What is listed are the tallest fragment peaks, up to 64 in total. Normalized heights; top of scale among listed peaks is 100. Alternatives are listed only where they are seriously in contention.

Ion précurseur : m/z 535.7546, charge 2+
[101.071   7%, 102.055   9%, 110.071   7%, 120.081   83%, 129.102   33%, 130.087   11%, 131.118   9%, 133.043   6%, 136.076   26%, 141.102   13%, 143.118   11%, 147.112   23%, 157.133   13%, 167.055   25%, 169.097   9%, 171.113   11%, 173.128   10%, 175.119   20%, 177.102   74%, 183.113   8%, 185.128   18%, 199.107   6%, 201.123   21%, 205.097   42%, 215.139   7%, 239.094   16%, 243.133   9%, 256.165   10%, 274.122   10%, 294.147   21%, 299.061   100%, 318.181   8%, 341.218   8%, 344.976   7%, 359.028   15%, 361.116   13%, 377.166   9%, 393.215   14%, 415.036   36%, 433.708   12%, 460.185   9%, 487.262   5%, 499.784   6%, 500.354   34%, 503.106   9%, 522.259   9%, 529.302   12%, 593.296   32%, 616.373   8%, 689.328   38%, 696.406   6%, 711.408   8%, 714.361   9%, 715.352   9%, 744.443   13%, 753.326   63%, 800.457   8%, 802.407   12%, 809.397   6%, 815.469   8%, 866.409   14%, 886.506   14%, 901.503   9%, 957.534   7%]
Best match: GFIC[Carbamidomethyl]AEVM[Oxidation]K
Confidence in the match: 99%
Molecular formula: C46H75N11O14S2
Share of listed intensity explained: 47%
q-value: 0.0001
Annotated peaks: Imm-E at 102.055; Imm-F at 120.081; y1-18 at 129.102; y1-17 at 130.087; Imm-C(cam) at 133.043; y1 at 147.112; a2 at 177.102; b2 at 205.097; y2 at 294.147; b3 at 318.181; int(C[Carbamidomethyl]AE) at 361.116; y6(2+) at 377.166; y3 at 393.215; y7(2+) at 433.708; int(C[Carbamidomethyl]AEV) at 460.185; y4 at 522.259; y5 at 593.296; y6-64 at 689.328; y6 at 753.326; y7-64 at 802.407; y7 at 866.409

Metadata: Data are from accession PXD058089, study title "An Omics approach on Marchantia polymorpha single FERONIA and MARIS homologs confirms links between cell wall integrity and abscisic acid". The sample comes from Marchantia polymorpha. Experimental condition: run type: fraction series; material: thallus with rhizoids; pooled conditions: Tak-1, Tak-2, Mpfer-1, Mpmri-1; extract: strong cation exchange fractionation; fraction: SCX fraction 7. Digestion enzyme: trypsin. MS2 spectra: HCD, acquired on Q Exactive Plus.